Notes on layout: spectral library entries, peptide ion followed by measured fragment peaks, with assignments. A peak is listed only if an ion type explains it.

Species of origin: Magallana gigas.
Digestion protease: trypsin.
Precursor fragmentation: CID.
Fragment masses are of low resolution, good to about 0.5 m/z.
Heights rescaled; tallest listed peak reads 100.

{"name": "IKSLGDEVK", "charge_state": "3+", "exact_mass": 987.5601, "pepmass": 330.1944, "mass": [246.25, 274.29, 307.90, 324.21, 372.42, 374.41, 438.42, 490.28, 547.24], "RelativeIntensity": [13, 9, 11, 14, 10, 6, 100, 7, 11], "annotation": ["y2", "y5^2", "b6^2", "precursor-H2O^3", "b7^2", "y7^2", "y8^2", "y4", "y5"]}
Probability correct: 99%

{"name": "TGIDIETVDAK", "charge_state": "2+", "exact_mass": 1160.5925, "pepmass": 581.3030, "mass": [218.12, 272.11, 333.33, 369.20, 387.21, 432.22, 500.20, 501.30, 502.35, 533.24, 534.29, 572.46, 611.33, 629.37, 662.28, 663.29, 730.41, 775.40, 776.45, 811.44, 829.35, 890.40, 891.38, 944.35, 945.39, 1003.45, 1004.47], "RelativeIntensity": [10, 10, 12, 5, 24, 9, 23, 6, 29, 19, 5, 44, 4, 11, 66, 14, 6, 32, 10, 8, 4, 100, 40, 12, 6, 10, 8], "annotation": ["y2", "b3", "y3", "b4-H2O", "b4", "y4", "b5", "b5 13C", "y9^2", "y5", "y5 13C", "precursor-H2O^2", "b6-H2O", "b6", "y6", "y6 13C", "b7", "y7", "y7 13C", "b8-H2O", "b8", "y8", "y8 13C", "b9", "b9 13C", "y9", "y9 13C"]}
Probability correct: 99%

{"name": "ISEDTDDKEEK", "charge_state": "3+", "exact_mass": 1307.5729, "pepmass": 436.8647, "mass": [173.18, 201.17, 276.28, 324.94, 490.23, 517.47, 545.93, 554.95, 589.46, 598.49, 661.31], "RelativeIntensity": [2, 4, 4, 12, 3, 3, 11, 50, 7, 100, 2], "annotation": ["a2", "b2", "y2", "y5^2", "y8^2", "b9^2", "y9-H2O^2", "y9^2", "y10-H2O^2", "y10^2", "b6"]}
Probability correct: 99%

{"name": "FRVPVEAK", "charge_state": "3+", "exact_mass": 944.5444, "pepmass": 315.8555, "mass": [129.06, 147.14, 200.12, 201.13, 218.15, 250.75, 272.30, 300.31, 304.25, 309.82, 329.24, 347.23, 364.90, 399.89, 403.27, 404.29, 446.26, 447.40, 500.32, 543.25, 599.33], "RelativeIntensity": [5, 3, 5, 11, 22, 96, 43, 77, 10, 19, 55, 100, 26, 9, 69, 8, 20, 4, 4, 8, 8], "annotation": ["y1-H2O", "y1", "y2-H2O", "y2-NH3", "y2", "b4^2", "y5^2", "b5^2", "b2", "precursor-H2O^3", "y3-H2O", "y3", "b6^2", "y7^2", "b3", "b3 13C", "y4", "y4 13C", "b4", "y5", "b5"]}
Probability correct: 99%